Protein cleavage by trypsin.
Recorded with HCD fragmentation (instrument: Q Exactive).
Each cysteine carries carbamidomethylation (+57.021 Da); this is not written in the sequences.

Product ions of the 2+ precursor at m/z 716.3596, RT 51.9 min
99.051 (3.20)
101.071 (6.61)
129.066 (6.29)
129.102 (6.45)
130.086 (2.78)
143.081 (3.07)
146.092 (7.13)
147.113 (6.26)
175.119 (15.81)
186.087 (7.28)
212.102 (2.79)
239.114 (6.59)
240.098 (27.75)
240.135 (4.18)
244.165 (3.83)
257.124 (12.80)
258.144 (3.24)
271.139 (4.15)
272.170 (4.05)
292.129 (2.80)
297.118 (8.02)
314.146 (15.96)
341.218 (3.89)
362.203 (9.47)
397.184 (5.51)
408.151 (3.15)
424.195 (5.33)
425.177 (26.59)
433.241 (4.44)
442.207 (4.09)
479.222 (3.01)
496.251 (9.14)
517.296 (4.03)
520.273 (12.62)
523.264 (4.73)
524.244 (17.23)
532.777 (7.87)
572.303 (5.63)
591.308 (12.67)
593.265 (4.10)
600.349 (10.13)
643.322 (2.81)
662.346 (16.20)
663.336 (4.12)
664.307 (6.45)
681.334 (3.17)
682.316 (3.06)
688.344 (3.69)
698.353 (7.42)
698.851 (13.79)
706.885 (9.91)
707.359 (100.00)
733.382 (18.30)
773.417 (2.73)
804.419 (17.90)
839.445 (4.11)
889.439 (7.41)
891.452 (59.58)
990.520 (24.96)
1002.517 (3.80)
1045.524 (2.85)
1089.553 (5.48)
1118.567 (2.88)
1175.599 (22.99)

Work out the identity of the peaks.
a1: 101.071
y1-H2O: 129.102
y1-NH3: 130.086
internal-AA: 143.081
y1: 147.113
internal-QG: 186.087
b2-H2O: 239.114
b2-NH3: 240.098
b2: 257.124
y2-NH3: 258.144
b3-NH3: 297.118
b3: 314.146
y3: 362.203
b4-H2O: 424.195
b4-NH3: 425.177
y4: 433.241
b4: 442.207
y5: 520.273
b5-H2O: 523.264
b5-NH3: 524.244
y6: 591.308
y14-H2O++: 643.322
y7: 662.346
b7-H2O: 681.334
b7-NH3: 682.316
parent-H2O++: 707.359
y8: 733.382
y9: 804.419
y10: 891.452
y11: 990.520
y13: 1175.599

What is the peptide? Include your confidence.
1. QQGQVSAAAASASQK, firm, 99%

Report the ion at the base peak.
The ion at m/z 707.359 is parent-H2O++, corresponding to the whole peptide after loss of water.

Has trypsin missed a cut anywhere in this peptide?
None were missed.

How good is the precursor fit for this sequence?
The deviation from the calculated m/z of 716.3630 is -4.7 ppm.

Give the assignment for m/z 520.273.
At m/z 520.273 the ion is y5, which denotes the last 5 residues (SASQK), charge 1+.